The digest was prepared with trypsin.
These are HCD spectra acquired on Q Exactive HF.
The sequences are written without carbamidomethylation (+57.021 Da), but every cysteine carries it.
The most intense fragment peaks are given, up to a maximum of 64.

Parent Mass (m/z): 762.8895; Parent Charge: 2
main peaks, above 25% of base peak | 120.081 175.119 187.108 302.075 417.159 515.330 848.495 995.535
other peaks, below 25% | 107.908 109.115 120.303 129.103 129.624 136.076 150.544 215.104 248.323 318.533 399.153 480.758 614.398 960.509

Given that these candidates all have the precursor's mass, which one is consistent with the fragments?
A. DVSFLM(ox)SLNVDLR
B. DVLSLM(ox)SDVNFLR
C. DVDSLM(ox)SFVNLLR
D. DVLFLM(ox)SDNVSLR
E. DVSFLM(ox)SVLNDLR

C; DVDSLM(ox)SFVNLLR. Matched fragment ions of the b and y series: 2 for A, 2 for B, 7 for C, 2 for D and 2 for E.

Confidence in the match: confident, 99%
Annotation:
120.081	F immonium
175.119	y1+
187.108	a2+
215.104	b2+
399.153	b4-H2O+
417.159	b4+
515.330	y4+
614.398	y5+
848.495	y7+
995.535	y8+